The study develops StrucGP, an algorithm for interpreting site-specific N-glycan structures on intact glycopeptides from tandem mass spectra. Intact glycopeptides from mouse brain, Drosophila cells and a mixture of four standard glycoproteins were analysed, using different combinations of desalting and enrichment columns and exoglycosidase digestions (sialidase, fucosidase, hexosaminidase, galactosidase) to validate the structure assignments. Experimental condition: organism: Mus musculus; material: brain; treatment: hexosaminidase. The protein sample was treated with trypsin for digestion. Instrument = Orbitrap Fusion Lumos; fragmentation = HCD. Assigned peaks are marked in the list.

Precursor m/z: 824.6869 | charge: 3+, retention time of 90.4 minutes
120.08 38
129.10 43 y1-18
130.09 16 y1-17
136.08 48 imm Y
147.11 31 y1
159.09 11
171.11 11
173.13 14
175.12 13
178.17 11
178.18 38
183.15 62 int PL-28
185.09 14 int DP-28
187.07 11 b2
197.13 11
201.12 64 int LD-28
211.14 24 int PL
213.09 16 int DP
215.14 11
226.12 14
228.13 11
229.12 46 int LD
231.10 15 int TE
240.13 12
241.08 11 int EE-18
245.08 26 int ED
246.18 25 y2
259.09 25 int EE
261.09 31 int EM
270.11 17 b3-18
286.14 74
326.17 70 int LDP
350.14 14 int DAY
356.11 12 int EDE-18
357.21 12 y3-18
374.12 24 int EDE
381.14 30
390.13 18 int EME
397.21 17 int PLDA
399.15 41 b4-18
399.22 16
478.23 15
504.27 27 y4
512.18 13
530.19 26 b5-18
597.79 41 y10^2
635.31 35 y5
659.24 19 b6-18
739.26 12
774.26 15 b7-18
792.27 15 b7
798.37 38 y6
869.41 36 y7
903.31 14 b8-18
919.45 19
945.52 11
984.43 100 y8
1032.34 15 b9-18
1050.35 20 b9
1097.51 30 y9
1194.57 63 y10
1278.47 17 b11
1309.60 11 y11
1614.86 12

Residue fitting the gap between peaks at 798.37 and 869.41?
Peak-to-peak difference 71.04; matches alanine (A), residue mass 71.04.

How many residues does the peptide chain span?
21 amino acid residues.

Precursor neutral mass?
The neutral mass is 2471.039 Da, from (m/z − 1.00728) × 3.

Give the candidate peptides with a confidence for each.
EGTEMEDEELDPLDAYMEEVK, 0.99

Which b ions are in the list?
b2, b7, b9 and b11.